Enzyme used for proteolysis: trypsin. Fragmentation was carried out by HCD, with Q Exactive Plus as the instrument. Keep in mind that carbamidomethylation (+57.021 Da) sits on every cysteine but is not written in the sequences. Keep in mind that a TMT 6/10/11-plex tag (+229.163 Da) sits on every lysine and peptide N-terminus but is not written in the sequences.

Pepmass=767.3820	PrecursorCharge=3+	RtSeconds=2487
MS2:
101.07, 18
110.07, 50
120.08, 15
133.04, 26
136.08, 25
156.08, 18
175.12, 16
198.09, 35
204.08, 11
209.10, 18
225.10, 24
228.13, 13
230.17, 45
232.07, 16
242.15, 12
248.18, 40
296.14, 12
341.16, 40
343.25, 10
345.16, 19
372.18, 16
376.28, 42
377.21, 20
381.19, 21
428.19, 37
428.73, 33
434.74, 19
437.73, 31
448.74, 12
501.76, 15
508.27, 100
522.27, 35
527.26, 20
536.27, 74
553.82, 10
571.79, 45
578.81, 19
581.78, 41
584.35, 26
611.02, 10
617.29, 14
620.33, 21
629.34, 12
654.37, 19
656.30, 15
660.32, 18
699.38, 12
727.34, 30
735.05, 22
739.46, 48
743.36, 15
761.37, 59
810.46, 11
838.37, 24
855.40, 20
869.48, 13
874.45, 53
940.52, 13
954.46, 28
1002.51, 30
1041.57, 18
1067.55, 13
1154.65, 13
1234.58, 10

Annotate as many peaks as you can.
y3+ 341.16
y4+ 428.19
y5+ 527.26
y6+ 656.30
y7+ 727.34
y8+ 855.40
y9+ 954.46
y10+ 1067.55
b1+ 377.21
b4+ 660.32
b5+ 761.37
b6+ 874.45
b7+ 1002.51
y8-NH3+ 838.37
b5-H2O+ 743.36
b6-CH4SO+ 810.46
internal SHA 296.14
internal CAL 345.16
Imm-Q 101.07
Imm-H 110.07
Imm-C(cam) 133.04
whole tag 230.17

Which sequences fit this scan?
M[+15.9949]PADTLQCALVQAEVSHAN [99%]

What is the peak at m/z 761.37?
The signal at m/z 761.37 is annotated b5+: the first 5 residues (MPADT), charge 1+.

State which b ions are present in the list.
b1, b4, b5, b6 and b7.

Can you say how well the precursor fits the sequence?
With a calculated m/z of 767.3786, the error comes to +4.4 ppm.

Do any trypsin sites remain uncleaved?
Missed cleavages: none.